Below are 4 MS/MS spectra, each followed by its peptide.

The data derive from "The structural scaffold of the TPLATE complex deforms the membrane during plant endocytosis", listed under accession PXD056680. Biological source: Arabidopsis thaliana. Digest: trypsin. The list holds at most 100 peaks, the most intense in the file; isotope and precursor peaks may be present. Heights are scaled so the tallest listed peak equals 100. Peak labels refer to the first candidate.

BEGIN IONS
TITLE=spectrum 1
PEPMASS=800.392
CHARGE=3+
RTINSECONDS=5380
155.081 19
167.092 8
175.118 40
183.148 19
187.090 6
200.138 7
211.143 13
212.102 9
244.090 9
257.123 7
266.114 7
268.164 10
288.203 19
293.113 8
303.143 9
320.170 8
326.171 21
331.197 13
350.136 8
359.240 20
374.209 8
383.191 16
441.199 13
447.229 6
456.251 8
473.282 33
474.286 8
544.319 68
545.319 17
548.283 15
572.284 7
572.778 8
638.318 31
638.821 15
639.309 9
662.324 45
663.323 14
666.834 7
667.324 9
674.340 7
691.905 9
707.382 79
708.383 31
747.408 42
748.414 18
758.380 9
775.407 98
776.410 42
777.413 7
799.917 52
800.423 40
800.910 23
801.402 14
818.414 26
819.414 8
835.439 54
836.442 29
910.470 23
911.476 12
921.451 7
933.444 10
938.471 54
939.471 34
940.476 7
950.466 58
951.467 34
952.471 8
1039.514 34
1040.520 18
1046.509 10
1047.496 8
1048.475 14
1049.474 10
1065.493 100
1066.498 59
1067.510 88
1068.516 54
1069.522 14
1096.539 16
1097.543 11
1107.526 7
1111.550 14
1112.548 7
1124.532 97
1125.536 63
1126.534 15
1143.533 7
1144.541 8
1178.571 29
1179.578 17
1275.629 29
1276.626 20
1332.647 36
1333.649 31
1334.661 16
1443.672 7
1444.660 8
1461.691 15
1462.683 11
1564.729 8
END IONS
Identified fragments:
* 175.118 = y1 +R
* 288.203 = y2 +I
* 359.240 = y3 +A
* 473.282 = y4 +N
* 544.319 = y5 +A
* 707.382 = y6 +Y
* 835.439 = y7 +Q
* 950.466 = y8 +D
* 1065.493 = y9 +D
* 1178.571 = y10 +L
* 1275.629 = y11 +P
* 638.318 = y11++
* 1332.647 = y12 +G
* 666.834 = y12++
* 1461.691 = y13 +E
* 320.170 = b2 +YR
* 548.283 = b4 +VE
* 662.324 = b5 +N
* 775.407 = b6 +L
* 938.471 = b7 +Y
* 1067.510 = b8 +E
* 1124.532 = b9 +G
* 1564.729 = b13
* 456.251 = y4-NH3
* 818.414 = y7-NH3
* 933.444 = y8-NH3
* 1048.475 = y9-NH3
* 1443.672 = y13-H2O
* 1444.660 = y13-NH3
* 303.143 = b2-NH3
* 758.380 = b6-NH3
* 921.451 = b7-NH3
* 747.408 = a6
* 910.470 = a7
* 1039.514 = a8
* 1096.539 = a9
* 155.081 = int GP
* 183.148 = int PL-CO
* 211.143 = int PL
* 244.090 = int EN
* 257.123 = int ANA
* 268.164 = int GPL
* 293.113 = int YE
* 326.171 = int PLD
* 350.136 = int YEG
* 383.191 = int GPLD
* 441.199 = int PLDD
* 474.286 = y4 isotope
* 545.319 = y5 isotope
* 638.821 = y11++ isotope
* 663.323 = b5 isotope
* 708.383 = y6 isotope
* 748.414 = a6 isotope
* 776.410 = b6 isotope
* 777.413 = b6 2nd isotope
* 819.414 = y7-NH3 isotope
* 836.442 = y7 isotope
* 911.476 = a7 isotope
* 939.471 = b7 isotope
* 940.476 = b7 2nd isotope
* 951.467 = y8 isotope
* 952.471 = y8 2nd isotope
* 1040.520 = a8 isotope
* 1049.474 = y9-NH3 isotope
* 1066.498 = y9 isotope
* 1068.516 = b8 isotope
* 1069.522 = b8 2nd isotope
* 1097.543 = a9 isotope
* 1125.536 = b9 isotope
* 1126.534 = b9 2nd isotope
* 1179.578 = y10 isotope
* 1276.626 = y11 isotope
* 1333.649 = y12 isotope
* 1334.661 = y12 2nd isotope
* 1462.683 = y13 isotope
Candidate sequences:
- YRVENLYEGPLDDQYANAIR: confident
Neutral mass: 2398.154 Da

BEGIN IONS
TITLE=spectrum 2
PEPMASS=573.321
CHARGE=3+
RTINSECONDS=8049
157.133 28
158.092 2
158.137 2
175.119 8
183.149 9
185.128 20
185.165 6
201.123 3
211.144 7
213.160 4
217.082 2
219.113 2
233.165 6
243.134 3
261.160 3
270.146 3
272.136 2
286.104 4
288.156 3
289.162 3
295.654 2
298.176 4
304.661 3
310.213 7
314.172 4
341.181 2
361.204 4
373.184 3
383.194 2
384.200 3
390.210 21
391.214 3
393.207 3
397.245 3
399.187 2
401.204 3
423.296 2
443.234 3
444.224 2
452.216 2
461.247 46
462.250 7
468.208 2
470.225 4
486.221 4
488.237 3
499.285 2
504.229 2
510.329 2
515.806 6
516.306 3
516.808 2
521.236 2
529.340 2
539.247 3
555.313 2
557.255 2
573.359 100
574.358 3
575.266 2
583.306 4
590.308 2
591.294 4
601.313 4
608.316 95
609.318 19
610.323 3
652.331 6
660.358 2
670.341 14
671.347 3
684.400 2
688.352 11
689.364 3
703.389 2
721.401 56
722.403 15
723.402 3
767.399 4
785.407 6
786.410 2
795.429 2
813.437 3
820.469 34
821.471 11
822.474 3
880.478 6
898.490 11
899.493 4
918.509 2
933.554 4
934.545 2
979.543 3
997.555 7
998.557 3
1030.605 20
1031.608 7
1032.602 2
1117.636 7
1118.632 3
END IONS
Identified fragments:
* 175.119 = y1 +R
* 390.210 = y3 +TN
* 461.247 = y4 +A
* 608.316 = y5 +F
* 304.661 = y5++
* 721.401 = y6 +I
* 361.204 = y6++
* 820.469 = y7 +V
* 933.554 = y8 +I
* 1030.605 = y9 +P
* 515.806 = y9++
* 1117.636 = y10 +S
* 185.128 = b2 +AL
* 314.172 = b3 +E
* 401.204 = b4 +S
* 488.237 = b5 +S
* 688.352 = b7 +LS
* 785.407 = b8 +P
* 898.490 = b9 +I
* 997.555 = b10 +V
* 158.092 = y1-NH3
* 272.136 = y2-NH3
* 373.184 = y3-NH3
* 443.234 = y4-H2O
* 444.224 = y4-NH3
* 590.308 = y5-H2O
* 591.294 = y5-NH3
* 295.654 = y5-H2O++
* 703.389 = y6-H2O
* 383.194 = b4-H2O
* 470.225 = b5-H2O
* 583.306 = b6-H2O
* 670.341 = b7-H2O
* 767.399 = b8-H2O
* 880.478 = b9-H2O
* 979.543 = b10-H2O
* 157.133 = a2
* 660.358 = a7
* 183.149 = int PI-CO
* 185.165 = int IV-CO
* 201.123 = int SL
* 211.144 = int PI
* 213.160 = int IV
* 217.082 = int ES
* 219.113 = int FA
* 233.165 = int IF-CO
* 243.134 = int LE
* 261.160 = int IF
* 270.146 = int SSL-H2O
* 288.156 = int SSL
* 298.176 = int LSP
* 310.213 = int PIV
* 397.245 = int SPIV
* 423.296 = int PIVI
* 158.137 = a2 isotope
* 391.214 = y3 isotope
* 462.250 = y4 isotope
* 516.306 = y9++ isotope
* 516.808 = y9++ 2nd isotope
* 609.318 = y5 isotope
* 610.323 = y5 2nd isotope
* 671.347 = b7-H2O isotope
* 722.403 = y6 isotope
* 723.402 = y6 2nd isotope
* 786.410 = b8 isotope
* 821.471 = y7 isotope
* 822.474 = y7 2nd isotope
* 899.493 = b9 isotope
* 998.557 = b10 isotope
* 1031.608 = y9 isotope
* 1118.632 = y10 isotope
Candidate sequences:
- ALESSLSPIVIFATNR: confident
Neutral mass: 1716.941 Da

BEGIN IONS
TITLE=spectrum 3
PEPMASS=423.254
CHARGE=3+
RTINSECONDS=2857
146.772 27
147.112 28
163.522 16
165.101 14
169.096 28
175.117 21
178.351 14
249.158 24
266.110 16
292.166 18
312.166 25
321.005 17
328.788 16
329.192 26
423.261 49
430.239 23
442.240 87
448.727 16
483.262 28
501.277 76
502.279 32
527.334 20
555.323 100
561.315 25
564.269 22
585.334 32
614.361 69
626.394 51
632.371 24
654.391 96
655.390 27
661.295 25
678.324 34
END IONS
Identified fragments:
* 175.117 = y1 +R
* 329.192 = y3 +PG
* 165.101 = y3++
* 430.239 = y4 +T
* 501.277 = y5 +A
* 614.361 = y6 +I
* 442.240 = b4
* 555.323 = b5 +I
* 654.391 = b6 +V
* 312.166 = y3-NH3
* 483.262 = y5-H2O
* 626.394 = a6
* 502.279 = y5 isotope
* 655.390 = b6 isotope
Candidate sequences:
- RGVEIVIATPGR: confident
Neutral mass: 1266.740 Da

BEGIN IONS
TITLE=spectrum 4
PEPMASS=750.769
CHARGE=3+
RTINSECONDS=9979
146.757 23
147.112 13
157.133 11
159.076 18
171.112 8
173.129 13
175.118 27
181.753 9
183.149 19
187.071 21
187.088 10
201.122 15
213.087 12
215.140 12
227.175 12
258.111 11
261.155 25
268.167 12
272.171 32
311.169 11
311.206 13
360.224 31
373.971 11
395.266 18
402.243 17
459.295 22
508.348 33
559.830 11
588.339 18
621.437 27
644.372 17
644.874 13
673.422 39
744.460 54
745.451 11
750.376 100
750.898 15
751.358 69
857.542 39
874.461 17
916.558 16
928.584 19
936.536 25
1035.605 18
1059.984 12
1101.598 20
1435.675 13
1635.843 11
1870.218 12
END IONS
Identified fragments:
* 147.112 = y1 +K
* 261.155 = y2 +N
* 360.224 = y3 +V
* 459.295 = y4 +V
* 673.422 = y6 +TL
* 744.460 = y7 +A
* 857.542 = y8 +L
* 928.584 = y9 +A
* 395.266 = b4
* 508.348 = b5 +I
* 621.437 = b6 +I
* 936.536 = b9 +AED
* 1035.605 = b10 +V
* 159.076 = int TG
* 173.129 = int VT-CO
* 187.071 = int GE
* 201.122 = int VT
* 215.140 = int TL
* 227.175 = int LL
Candidate sequences:
- APLLIIAEDVTGEALATLVVNK: confident
Neutral mass: 2249.285 Da